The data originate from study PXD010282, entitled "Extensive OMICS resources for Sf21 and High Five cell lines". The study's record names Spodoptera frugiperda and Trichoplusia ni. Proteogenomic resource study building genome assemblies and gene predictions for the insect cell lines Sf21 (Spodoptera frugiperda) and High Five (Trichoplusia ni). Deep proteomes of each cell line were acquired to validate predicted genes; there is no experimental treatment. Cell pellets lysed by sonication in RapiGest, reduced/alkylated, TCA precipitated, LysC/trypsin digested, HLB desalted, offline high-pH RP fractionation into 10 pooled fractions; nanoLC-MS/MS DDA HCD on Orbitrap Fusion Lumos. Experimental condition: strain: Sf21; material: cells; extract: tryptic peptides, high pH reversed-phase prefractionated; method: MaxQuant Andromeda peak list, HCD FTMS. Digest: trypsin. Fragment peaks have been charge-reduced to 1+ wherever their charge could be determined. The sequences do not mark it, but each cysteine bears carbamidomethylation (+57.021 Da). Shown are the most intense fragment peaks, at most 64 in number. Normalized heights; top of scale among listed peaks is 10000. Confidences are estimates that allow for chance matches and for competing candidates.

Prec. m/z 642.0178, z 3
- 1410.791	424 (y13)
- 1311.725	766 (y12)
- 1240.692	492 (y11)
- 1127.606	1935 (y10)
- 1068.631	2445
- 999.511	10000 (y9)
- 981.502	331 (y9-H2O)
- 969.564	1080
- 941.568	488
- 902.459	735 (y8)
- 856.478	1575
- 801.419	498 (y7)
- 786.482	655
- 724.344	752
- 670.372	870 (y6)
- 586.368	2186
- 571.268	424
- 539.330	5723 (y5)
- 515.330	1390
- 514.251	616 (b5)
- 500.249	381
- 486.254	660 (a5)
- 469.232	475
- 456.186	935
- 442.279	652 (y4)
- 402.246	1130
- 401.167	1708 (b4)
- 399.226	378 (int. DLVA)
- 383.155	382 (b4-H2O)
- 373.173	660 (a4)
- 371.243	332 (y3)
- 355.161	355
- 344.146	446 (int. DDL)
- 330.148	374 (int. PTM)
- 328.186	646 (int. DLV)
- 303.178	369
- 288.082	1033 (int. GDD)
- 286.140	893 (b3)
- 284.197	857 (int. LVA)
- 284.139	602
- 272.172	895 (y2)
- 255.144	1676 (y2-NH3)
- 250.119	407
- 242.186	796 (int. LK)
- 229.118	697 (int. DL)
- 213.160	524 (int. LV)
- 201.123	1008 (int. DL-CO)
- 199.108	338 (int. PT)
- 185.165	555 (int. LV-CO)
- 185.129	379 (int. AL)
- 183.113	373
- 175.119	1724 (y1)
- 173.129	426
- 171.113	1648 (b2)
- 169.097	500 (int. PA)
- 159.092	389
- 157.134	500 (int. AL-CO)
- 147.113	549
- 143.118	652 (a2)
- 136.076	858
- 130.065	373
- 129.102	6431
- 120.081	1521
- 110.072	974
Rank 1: LGDDLVALKPTMMPAVPR
ID confidence: 99%
Precursor error: -0.3 ppm
Share of listed intensity explained: 61%
Backbone bonds with an ion: 16 of 17
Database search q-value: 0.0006
Measured neutral mass: 1923.032 Da
Order not shown by the fragments: L1-G2